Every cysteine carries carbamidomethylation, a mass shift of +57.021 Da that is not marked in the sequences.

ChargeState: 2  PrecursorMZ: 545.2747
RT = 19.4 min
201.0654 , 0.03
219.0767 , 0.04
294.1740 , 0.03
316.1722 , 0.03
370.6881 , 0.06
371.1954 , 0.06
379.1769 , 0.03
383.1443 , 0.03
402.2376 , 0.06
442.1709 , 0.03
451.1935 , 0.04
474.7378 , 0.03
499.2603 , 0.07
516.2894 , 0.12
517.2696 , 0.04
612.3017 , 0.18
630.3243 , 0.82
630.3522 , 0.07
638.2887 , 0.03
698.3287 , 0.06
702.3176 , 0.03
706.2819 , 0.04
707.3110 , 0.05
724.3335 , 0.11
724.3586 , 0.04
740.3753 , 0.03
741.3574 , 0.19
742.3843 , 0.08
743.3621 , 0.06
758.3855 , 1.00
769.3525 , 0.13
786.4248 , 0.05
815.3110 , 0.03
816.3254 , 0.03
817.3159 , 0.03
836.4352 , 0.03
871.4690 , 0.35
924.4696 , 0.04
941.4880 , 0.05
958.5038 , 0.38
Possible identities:
  MSLQNNGVAR: 99%
Modifications: none | Elemental formula: C43H76N16O15S | Calculated mass: 1088.5397 Da | Precursor error: -4.4 ppm | Matched intensity: 68% | Precursor neutral mass: 1088.535 Da | Order taken from the database: G7-R10
What each peak is:
201.0654 , 0.03 = b2-H2O
219.0767 , 0.04 = b2
294.1740 , 0.03 = ?
316.1722 , 0.03 = ?
370.6881 , 0.06 = ?
371.1954 , 0.06 = ?
379.1769 , 0.03 = ?
383.1443 , 0.03 = ?
402.2376 , 0.06 = y4
442.1709 , 0.03 = ?
451.1935 , 0.04 = ?
474.7378 , 0.03 = ?
499.2603 , 0.07 = y5-NH3
516.2894 , 0.12 = y5
517.2696 , 0.04 = ?
612.3017 , 0.18 = ?
630.3243 , 0.82 = y6
630.3522 , 0.07 = ?
638.2887 , 0.03 = ?
698.3287 , 0.06 = ?
702.3176 , 0.03 = ?
706.2819 , 0.04 = ?
707.3110 , 0.05 = ?
724.3335 , 0.11 = ?
724.3586 , 0.04 = ?
740.3753 , 0.03 = ?
741.3574 , 0.19 = y7-NH3
742.3843 , 0.08 = ?
743.3621 , 0.06 = ?
758.3855 , 1.00 = y7
769.3525 , 0.13 = ?
786.4248 , 0.05 = ?
815.3110 , 0.03 = ?
816.3254 , 0.03 = ?
817.3159 , 0.03 = ?
836.4352 , 0.03 = ?
871.4690 , 0.35 = y8
924.4696 , 0.04 = ?
941.4880 , 0.05 = y9-NH3
958.5038 , 0.38 = y9

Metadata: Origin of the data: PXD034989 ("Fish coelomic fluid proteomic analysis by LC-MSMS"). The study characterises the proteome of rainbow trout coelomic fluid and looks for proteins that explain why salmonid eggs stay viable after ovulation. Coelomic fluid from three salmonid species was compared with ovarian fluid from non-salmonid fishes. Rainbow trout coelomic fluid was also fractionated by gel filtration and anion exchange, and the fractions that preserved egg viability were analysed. Digestion enzyme: trypsin. Instrument used: timsTOF Pro.